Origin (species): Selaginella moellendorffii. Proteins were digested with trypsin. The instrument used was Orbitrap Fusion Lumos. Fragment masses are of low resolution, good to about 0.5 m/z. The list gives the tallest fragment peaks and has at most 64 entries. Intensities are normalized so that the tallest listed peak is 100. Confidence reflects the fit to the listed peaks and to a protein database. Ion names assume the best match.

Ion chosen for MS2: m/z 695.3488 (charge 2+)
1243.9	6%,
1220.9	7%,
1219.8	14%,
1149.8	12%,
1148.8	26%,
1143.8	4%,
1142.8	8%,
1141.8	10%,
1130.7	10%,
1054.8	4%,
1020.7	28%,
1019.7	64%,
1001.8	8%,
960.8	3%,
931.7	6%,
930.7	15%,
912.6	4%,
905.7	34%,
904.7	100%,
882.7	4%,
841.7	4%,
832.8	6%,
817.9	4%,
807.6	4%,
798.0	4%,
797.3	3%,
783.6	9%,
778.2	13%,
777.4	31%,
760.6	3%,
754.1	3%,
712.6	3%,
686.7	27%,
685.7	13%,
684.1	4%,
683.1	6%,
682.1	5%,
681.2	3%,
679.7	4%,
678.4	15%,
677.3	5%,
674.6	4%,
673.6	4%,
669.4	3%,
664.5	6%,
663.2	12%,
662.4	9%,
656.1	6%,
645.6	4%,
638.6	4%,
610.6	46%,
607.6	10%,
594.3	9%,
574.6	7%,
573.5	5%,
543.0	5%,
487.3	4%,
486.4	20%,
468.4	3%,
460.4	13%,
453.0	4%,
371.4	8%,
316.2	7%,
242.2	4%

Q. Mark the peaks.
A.
m/z 460.4: y4
m/z 607.6: y5 +F
m/z 807.6: y7 +EA
m/z 904.7: y8 +P
m/z 453.0: y8++
m/z 1019.7: y9 +D
m/z 1148.8: y10 +E
m/z 1219.8: y11 +A
m/z 610.6: y11++
m/z 371.4: b4
m/z 486.4: b5 +D
m/z 712.6: b7 +PE
m/z 783.6: b8 +A
m/z 930.7: b9 +F
m/z 1130.7: b11 +AE
m/z 1243.9: b12 +L
m/z 468.4: b5-H2O
m/z 912.6: b9-H2O
m/z 686.7: p-H2O++
m/z 487.3: b5 isotope
m/z 905.7: y8 isotope
m/z 931.7: b9 isotope
m/z 1020.7: y9 isotope
m/z 1149.8: y10 isotope
m/z 1220.9: y11 isotope

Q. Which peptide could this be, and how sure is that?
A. GLAEDPEAFAELK
Certainty: 0.99

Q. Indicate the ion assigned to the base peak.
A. The signal at m/z 904.7 is annotated y8: the last 8 residues (PEAFAELK), charge 1+.

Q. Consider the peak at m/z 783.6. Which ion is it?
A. Peak m/z 783.6 -> b8: the first 8 residues (GLAEDPEA), charge 1+.

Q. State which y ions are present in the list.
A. y4, y5, y7, y8, y9, y10 and y11.